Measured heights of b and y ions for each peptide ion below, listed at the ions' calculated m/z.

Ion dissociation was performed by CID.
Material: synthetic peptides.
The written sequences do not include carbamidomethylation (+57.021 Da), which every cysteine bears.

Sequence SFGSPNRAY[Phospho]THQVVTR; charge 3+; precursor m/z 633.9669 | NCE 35
235.108 5 b2
276.167 2 y2
292.129 2 b3
370.214 4 y6^2
375.235 6 y3
379.161 2 b4
420.738 2 y7^2
474.303 15 y4
530.716 4 b9^2
542.253 2 y8^2
577.771 2 y9^2
581.240 2 b10^2
590.257 2 b6
602.362 23 y5
649.769 7 b11^2
655.822 2 y10^2
712.843 7 y11^2
713.799 15 b12^2
739.421 4 y6
746.358 2 b7
761.370 48 y12^2
763.333 5 b13^2
804.886 10 y13^2
812.867 3 b14^2
817.395 2 b8
833.396 100 y14^2
840.469 3 y7
863.391 3 b15^2
906.931 2 y15^2
1060.425 2 b9
1161.472 2 b10

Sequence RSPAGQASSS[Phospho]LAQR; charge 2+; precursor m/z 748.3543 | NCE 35
244.140 18 b2
303.178 13 y2
341.193 4 b3
374.215 40 y3
378.193 6 b8^2
412.230 15 b4
421.709 1 b9^2
469.252 12 b5
487.299 100 y4
505.209 3 b10^2
514.232 3 y9^2
561.751 4 b11^2
578.261 2 y11^2
597.310 30 b6
626.788 6 y12^2
654.297 41 y5
661.298 11 b13^2
668.347 23 b7
670.304 8 y13^2
755.379 9 b8
828.361 13 y7
842.411 16 b9
899.398 12 y8
1009.410 12 b10
1084.478 12 y10
1122.494 6 b11
1155.515 15 y11
1193.531 19 b12
1252.568 30 y12
1321.590 21 b13
1339.600 5 y13

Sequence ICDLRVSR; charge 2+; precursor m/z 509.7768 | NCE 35
175.119 5 y1
262.151 2 y2
274.122 3 b2
315.706 100 y5^2
361.219 7 y3
373.219 7 y6^2
389.149 4 b3
453.235 11 y7^2
502.233 7 b4
630.405 3 y5
658.334 4 b5
745.432 3 y6
757.403 2 b6
844.435 7 b7

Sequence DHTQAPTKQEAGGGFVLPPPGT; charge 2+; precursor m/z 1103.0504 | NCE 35
371.193 10 y4
468.245 58 y5
553.237 3 b5
581.329 5 y6
812.889 1 b16^2
869.431 5 b17^2
879.432 2 b8
884.488 3 y9
917.958 6 b18^2
966.484 15 b19^2
998.531 1 y11
1007.490 1 b9
1043.521 7 b21^2
1045.537 5 y21^2
1069.568 2 y12
1136.533 2 b10
1207.570 3 b11
1321.613 1 b13
1525.703 2 b15
1624.771 9 b16
1652.864 5 y17
1723.901 2 y18
1737.855 100 b17
1834.908 4 b18

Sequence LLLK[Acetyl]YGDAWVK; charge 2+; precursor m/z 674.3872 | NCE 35
227.175 10 b2
246.181 6 y2
340.259 6 b3
432.261 10 y3
503.298 21 y4
504.761 7 y8^2
510.365 27 b4
551.800 2 b9^2
561.303 100 y9^2
618.325 16 y5
730.450 4 b6
838.409 95 y7
845.477 7 b7
916.514 7 b8
1008.515 40 y8
1102.593 12 b9
1121.599 30 y9
1201.662 16 b10

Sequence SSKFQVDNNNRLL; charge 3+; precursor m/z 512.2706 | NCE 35
175.071 3 b2
245.186 6 y2
289.650 4 b5^2
303.166 3 b3
315.190 3 y5^2
339.184 11 b6^2
372.212 14 y6^2
396.698 20 b7^2
401.287 8 y3
429.725 17 y7^2
450.235 1 b4
453.719 17 b8^2
479.259 13 y8^2
515.330 3 y4
543.289 3 y9^2
567.762 3 b10^2
578.293 15 b5
616.823 7 y10^2
629.373 18 y5
645.813 38 b11^2
677.362 17 b6
680.870 25 y11^2
702.355 100 b12^2
724.386 3 y12^2
743.416 17 y6
792.389 10 b7
858.443 10 y7

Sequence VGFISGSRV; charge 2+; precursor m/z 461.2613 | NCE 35
157.097 2 b2
274.187 2 y2
304.166 26 b3
361.219 4 y3
383.216 16 y7^2
402.722 28 b8^2
411.727 3 y8^2
417.250 25 b4
418.241 46 y4
504.282 11 b5
505.273 100 y5
561.303 3 b6
618.357 31 y6
765.425 6 y7
804.436 4 b8
822.447 7 y8